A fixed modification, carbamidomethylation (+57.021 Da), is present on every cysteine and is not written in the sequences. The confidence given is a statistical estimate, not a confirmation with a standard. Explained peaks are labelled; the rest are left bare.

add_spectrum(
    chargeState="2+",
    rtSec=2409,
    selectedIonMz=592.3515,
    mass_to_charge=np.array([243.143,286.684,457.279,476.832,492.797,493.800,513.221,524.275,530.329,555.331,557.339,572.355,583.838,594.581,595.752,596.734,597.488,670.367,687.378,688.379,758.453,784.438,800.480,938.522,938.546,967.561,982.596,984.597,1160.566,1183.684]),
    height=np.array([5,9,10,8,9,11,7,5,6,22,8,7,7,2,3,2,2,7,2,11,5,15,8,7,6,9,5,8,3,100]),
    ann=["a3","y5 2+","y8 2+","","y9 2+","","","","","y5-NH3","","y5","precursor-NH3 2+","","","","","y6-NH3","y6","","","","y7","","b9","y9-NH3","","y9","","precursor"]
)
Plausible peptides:
1. AQALLDAVRAR [almost certain]
Elemental formula: C50H90N18O15
Monoisotopic mass: 1182.6833 Da
Intensity explained: 68%
Neutral mass: 1182.688 Da
Order not shown by the fragments: A1-Q2, A7-R9, A10-R11

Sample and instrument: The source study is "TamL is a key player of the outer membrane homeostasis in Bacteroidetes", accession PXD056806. The sample originates from Flavobacterium johnsoniae. Experimental condition: medium: CYE medium. The protease used was trypsin. Spectrometer: timsTOF Pro.